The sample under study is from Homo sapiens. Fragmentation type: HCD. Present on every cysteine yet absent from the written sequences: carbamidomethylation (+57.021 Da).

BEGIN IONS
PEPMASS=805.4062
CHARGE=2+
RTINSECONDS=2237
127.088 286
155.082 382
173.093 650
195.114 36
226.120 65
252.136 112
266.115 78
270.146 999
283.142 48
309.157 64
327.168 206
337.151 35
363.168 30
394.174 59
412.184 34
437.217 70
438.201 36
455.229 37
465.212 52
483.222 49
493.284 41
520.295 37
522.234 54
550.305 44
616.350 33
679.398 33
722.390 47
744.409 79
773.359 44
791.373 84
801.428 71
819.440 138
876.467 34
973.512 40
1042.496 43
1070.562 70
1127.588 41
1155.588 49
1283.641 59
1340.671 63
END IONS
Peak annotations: y2 at 173.09, y3 at 270.15, y4 at 327.17, y5 at 455.23, y8 at 722.39, y9 at 819.44, y10 at 876.47, y11 at 973.51, y12 at 1070.56, y13 at 1127.59, b2 at 155.08, b3 at 226.12, b4 at 283.14, b5 at 412.18, b6 at 483.22, b10 at 791.37, b13 at 1042.50, b14 at 1155.59, b15 at 1283.64, b16 at 1340.67, y3-H2O at 252.14, y4-H2O at 309.16, y5-NH3 at 438.20, b5-H2O at 394.17, b6-H2O at 465.21, b7-H2O at 522.23, b10-H2O at 773.36, a2 at 127.09, internal PP at 195.11, internal PPGLQG at 550.31
Leading candidate: GPAGEAGPPGPPGLQGPPG (high)
Modified residues: none
Chemical formula: C71H108N20O23
Monoisotopic mass: 1608.7896 Da
Mass error: +5.1 ppm
Cleavages seen: 15 of 18
Source protein: EMILIN-1 (EMILIN1, Q9Y6C2)
Residues: 814-832
Measured neutral mass: 1608.798 Da
Order not shown by the fragments: G1-P2, P12-G13, P18-G19